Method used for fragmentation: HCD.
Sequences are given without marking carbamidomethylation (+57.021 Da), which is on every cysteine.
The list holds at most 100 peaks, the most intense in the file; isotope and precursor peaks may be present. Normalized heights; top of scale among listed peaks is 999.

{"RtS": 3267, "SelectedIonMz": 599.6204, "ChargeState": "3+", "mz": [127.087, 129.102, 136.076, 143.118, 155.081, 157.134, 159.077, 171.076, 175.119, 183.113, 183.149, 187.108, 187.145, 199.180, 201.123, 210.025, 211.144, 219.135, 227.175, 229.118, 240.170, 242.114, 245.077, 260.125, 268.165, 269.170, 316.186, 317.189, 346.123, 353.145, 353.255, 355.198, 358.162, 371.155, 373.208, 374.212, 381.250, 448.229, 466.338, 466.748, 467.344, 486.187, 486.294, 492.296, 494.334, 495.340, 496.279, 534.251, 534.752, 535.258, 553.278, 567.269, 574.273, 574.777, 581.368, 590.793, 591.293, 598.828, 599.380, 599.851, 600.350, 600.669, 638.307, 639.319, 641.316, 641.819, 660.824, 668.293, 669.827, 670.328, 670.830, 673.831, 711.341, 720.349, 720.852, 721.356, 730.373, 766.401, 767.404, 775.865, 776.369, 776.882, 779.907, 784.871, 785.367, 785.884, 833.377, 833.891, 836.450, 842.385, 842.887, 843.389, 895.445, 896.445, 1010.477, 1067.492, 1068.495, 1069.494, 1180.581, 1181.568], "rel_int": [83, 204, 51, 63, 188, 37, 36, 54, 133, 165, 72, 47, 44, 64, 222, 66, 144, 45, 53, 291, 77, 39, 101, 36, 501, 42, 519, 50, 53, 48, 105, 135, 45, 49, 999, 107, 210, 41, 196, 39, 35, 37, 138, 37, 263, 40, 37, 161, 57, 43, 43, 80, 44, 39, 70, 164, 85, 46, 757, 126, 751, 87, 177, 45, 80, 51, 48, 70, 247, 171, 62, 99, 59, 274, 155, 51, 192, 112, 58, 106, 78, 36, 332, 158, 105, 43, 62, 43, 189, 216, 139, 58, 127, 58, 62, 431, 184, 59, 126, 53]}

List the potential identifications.
LN[Deamidated]ETGTIGDEKANMFR
ID confidence: near certain, 99%
Runners-up: n/a

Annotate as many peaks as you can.
int. TGTI at 373.208; y9 at 1067.492; b2 at 229.118; y13++ at 720.349; y12++ at 669.827; a2 at 201.123; y15++ at 842.385; y9 13C at 1068.495; y5 at 638.307; y12++ 13C at 670.328; y10++ at 590.793; y9++ at 534.251; y14++ at 784.871; y13++ 13C at 720.852; y15++ 13C at 842.887; y1 at 175.119; y7 at 895.445; y10 at 1180.581; y6 at 766.401; int. TGTI 13C at 374.212; y14-H2O++ at 775.865; y14++ 13C at 785.367; y10++ 13C at 591.293; y4 at 567.269; y11++ at 641.316; y14-H2O++ 13C at 776.369; y12++ 13C2 at 670.830; y8 at 1010.477; y15-H2O++ at 833.377; y9 13C2 at 1069.494; y13-H2O++ at 711.341; y6 13C at 767.404; y7 13C at 896.445; y15++ 13C2 at 843.389; y9++ 13C at 534.752; int. N[Deamidated]ET at 346.123; y11++ 13C at 641.819; y13++ 13C2 at 721.356; y12-H2O++ at 660.824; b3 at 358.162; y9++ 13C2 at 535.258; y7++ at 448.229; int. TGT-H2O at 242.114; int. TGT at 260.125

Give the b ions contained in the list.
b2 and b3.

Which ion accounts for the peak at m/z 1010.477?
m/z 1010.477 is due to y8, that is, the last 8 residues (DEKANMFR), charge 1+.

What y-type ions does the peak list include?
y1, y4, y5, y6, y7, y8, y9, y10, y11, y12, y13, y14 and y15.